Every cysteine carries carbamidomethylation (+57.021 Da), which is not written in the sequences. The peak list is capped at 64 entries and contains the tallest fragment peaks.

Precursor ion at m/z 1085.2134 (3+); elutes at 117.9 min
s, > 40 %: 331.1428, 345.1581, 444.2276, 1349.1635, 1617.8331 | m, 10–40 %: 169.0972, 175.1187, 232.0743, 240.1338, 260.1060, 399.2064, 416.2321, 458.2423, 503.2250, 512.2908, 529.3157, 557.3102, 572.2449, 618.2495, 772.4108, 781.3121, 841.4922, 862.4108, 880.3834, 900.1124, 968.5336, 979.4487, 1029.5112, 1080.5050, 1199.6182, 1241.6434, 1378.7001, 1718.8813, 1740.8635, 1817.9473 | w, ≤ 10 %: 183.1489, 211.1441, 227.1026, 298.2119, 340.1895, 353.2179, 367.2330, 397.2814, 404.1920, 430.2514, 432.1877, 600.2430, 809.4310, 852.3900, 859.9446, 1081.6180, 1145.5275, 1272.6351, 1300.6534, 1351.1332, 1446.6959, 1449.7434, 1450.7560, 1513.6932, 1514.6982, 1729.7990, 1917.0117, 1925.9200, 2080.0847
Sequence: VCALLPGGGYADYVVTPAAHCLPVPQGMALR [0.99]
Chemical formula: C145H229N39O40S3
Precursor mass error: -1.9 ppm
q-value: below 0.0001
Source protein: Alcohol dehydrogenase, zinc-containing (SPO0231, Q5LX27)
Location: 89-119
Organism: Ruegeria pomeroyi
Peak assignments: 331.1428 b3, 1349.1635 y26(2+), 345.1581 internal-CAL, 1617.8331 y15, 444.2276 b4, 968.5336 y9, 240.1338 internal-PAA, 458.2423 internal-CALL, 772.4108 y7, 1718.8813 y16, 260.1060 b2, 1817.9473 y17, 416.2321 a4, 557.3102 b5, 232.0743 internal-CA, 503.2250 internal-PGGGYA, 1241.6434 y11, 1378.7001 y12, 529.3157 a5, 175.1187 y1, 169.0972 internal-PA, 432.1877 internal-PGGGY, 298.2119 internal-ALL, 1917.0117 y18, 183.1489 internal-LP-CO, 1450.7560 y13 isotope, 2080.0847 y19, 211.1441 internal-LP, 1449.7434 y13, 1081.6180 y10, 859.9446 y16(2+)
Probable second peptide in the scan: AHGNGPASAVGPEPEAAPIEAMGLGWLSTHGSGK/3 at m/z 1085.19, with 862.4108 b10, 1029.5112 y10, 1145.5275 b13, 1199.6182 y12, 1513.6932 b17, 1740.8635 y17

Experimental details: Organisms in this study: Alteromonas macleodii and Ruegeria pomeroyi DSS-3. Sample details: strain: DSS-3; material: cells; medium: glucose + acetate. For digestion, trypsin was used. Instrument = Orbitrap Fusion.